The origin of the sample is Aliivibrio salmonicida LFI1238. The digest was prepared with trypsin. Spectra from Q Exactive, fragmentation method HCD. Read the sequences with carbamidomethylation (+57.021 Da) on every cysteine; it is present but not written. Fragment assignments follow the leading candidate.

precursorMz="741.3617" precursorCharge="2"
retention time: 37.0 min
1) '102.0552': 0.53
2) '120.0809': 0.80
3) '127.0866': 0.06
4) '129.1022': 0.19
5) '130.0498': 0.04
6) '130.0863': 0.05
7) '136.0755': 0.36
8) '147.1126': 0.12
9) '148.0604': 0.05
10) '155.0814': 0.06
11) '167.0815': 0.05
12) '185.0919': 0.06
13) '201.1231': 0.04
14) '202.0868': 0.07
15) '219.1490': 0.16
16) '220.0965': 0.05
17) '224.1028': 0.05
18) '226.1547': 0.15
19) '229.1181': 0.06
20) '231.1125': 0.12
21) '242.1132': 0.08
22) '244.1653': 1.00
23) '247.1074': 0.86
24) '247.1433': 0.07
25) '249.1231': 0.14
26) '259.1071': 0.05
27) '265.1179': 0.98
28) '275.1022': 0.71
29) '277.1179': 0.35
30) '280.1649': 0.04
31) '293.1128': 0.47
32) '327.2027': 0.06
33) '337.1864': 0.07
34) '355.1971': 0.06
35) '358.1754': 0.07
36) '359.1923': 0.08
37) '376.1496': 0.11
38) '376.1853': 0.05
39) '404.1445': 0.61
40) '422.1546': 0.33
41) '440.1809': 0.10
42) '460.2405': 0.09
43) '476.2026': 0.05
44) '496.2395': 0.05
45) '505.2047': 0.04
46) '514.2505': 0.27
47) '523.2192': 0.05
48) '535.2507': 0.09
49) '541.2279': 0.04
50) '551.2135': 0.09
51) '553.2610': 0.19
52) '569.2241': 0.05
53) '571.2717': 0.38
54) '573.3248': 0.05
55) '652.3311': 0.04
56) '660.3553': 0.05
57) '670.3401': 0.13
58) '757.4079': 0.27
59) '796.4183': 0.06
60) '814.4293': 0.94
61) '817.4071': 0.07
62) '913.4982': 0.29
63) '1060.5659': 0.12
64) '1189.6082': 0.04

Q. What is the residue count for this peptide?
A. The peptide is 13 residues long.

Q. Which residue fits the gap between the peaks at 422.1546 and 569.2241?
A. A gap of 147.0695 fits phenylalanine (F), residue mass 147.0684.

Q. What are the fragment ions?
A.
102.0552: a1
120.0809: imm(F)
127.0866: int GP-CO
129.1022: y1-H2O
130.0863: y1-NH3
136.0755: imm(Y)
147.1126: y1
155.0814: int GP
167.0815: int PS-H2O
185.0919: int PS
201.1231: int SL
219.1490: int FV-CO
224.1028: int GPS-H2O
226.1547: y2-H2O
242.1132: int GPS
244.1653: y2
247.1433: int FV
249.1231: int EF-CO
259.1071: int EF-H2O
265.1179: a2
275.1022: b2-H2O
277.1179: int EF
293.1128: b2
355.1971: int GPSL
358.1754: int EFV-H2O
359.1923: y3
376.1853: int EFV
404.1445: b3-H2O
422.1546: b3
440.1809: int YEF
460.2405: y4
514.2505: int PSLTD
541.2279: a4
551.2135: b4-H2O
569.2241: b4
573.3248: y5
660.3553: y6
757.4079: y7
796.4183: y8-H2O
814.4293: y8
913.4982: y9
1060.5659: y10
1189.6082: y11

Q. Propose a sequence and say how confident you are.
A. EYEFVGPSLTDPK
Estimated probability: 99%

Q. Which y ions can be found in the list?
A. y1, y2, y3, y4, y5, y6, y7, y8, y9, y10 and y11.

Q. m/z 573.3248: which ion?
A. The signal at m/z 573.3248 corresponds to y5, namely the last 5 residues (LTDPK), charge 1+.

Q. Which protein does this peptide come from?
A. Arginine/ornithine periplasmic binding protein-dependent transporter (aotJ, B6EH61), residues 197 to 209.